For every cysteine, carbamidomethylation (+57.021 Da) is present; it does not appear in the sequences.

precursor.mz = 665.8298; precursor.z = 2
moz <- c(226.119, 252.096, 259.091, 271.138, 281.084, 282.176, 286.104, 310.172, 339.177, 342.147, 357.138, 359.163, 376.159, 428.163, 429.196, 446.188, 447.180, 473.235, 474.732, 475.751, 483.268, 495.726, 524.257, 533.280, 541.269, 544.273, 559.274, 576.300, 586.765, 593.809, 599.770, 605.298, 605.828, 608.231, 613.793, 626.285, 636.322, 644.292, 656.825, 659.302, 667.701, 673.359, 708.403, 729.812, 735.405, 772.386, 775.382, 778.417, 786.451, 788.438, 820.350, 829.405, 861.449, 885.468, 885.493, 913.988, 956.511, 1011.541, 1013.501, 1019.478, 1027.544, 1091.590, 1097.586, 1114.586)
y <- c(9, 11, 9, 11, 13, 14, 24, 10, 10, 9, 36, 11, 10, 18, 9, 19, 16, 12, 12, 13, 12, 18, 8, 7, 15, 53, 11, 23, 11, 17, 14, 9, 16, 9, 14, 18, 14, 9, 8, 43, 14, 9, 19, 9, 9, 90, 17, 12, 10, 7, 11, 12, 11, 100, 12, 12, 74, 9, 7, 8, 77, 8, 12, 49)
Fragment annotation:
310.172  y2
473.235  y3
544.273  y4
659.302  y5
772.386  y6
885.468  y7
956.511  y8
1027.544  y9
1114.586  y10
446.188  b5
559.274  b6
613.793  y11-NH3++
286.104  b3-H2O
357.138  b4-H2O
541.269  b6-H2O
656.825  precursor-H2O++
Top hit: SESAALIDAYYK 99%
PTMs: none
Bond coverage: 9 of 11
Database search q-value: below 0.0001
Observed mass: 1329.645 Da

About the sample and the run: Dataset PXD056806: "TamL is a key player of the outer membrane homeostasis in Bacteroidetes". Material from Flavobacterium johnsoniae was analysed. Recorded for this sample: medium: CYE medium. Digestion: trypsin. Source instrument: timsTOF Pro.